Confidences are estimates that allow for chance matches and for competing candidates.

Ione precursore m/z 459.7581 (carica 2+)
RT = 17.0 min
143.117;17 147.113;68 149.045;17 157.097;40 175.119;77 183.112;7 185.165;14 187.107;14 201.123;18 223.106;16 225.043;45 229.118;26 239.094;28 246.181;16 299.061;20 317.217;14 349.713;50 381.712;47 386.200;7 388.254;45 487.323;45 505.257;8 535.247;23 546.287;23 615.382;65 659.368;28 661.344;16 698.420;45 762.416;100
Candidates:
#1 GVM(ox)QVAAVK, 99%
Chemical formula: C39H71N11O12S
Share of listed intensity explained: 57%
Measured neutral mass: 917.502 Da
Residues whose order the peaks leave open: G1-V2
Fragment ions: 147.11 y1, 157.10 b2, 246.18 y2, 317.22 y3, 349.71 y7-CH4SO++, 381.71 y7++, 388.25 y4, 487.32 y5, 615.38 y6, 698.42 y7-CH4SO, 762.42 y7

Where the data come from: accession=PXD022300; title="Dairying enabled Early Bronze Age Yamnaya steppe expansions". Sample conditions: organism: Homo sapiens; material: dental calculus (ancient). The enzyme used for digestion was trypsin. For these measurements the instrument was Q Exactive HF.